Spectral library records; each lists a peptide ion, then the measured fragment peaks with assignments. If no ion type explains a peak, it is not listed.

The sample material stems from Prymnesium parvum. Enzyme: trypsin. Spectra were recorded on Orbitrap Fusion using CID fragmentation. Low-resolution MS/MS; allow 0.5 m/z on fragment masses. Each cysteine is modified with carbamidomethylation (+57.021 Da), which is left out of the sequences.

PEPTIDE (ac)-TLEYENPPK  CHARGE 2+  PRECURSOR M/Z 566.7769
(239.10, 21) [b2-H2O]
(244.14, 8) [y2]
(257.18, 6) [b2]
(341.23, 100) [y3]
(386.18, 36) [b3]
(387.13, 4) [b3 isotope]
(455.21, 35) [y4]
(456.15, 7) [y4 isotope]
(495.24, 31) [y8++]
(531.22, 4) [b4-H2O]
(549.19, 81) [b4]
(550.12, 7) [b4 isotope]
(557.75, 84) [p-H2O++]
(584.29, 29) [y5]
(585.24, 10) [y5 isotope]
(678.25, 34) [b5]
(679.31, 8) [b5 isotope]
(747.43, 51) [y6]
(748.33, 14) [y6 isotope]
(792.31, 30) [b6]
(793.38, 15) [b6 isotope]
(876.46, 19) [y7]
(877.43, 10) [y7 isotope]
(889.31, 6) [b7]
(986.46, 5) [b8]
Confidence: 99%

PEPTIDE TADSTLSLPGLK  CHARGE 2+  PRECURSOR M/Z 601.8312
(288.10, 11) [b3]
(375.15, 19) [b4]
(414.32, 100) [y4]
(458.16, 17) [b5-H2O]
(476.27, 13) [b5]
(509.44, 8) [y5-H2O]
(527.32, 44) [y5]
(571.18, 17) [b6-H2O]
(589.33, 38) [b6]
(592.82, 79) [p-H2O++]
(614.42, 90) [y6]
(658.36, 11) [b7-H2O]
(676.24, 11) [b7]
(727.46, 58) [y7]
(771.45, 25) [b8-H2O]
(789.37, 29) [b8]
(828.48, 24) [y8]
(915.56, 24) [y9]
(1030.58, 51) [y10]
Confidence: 99%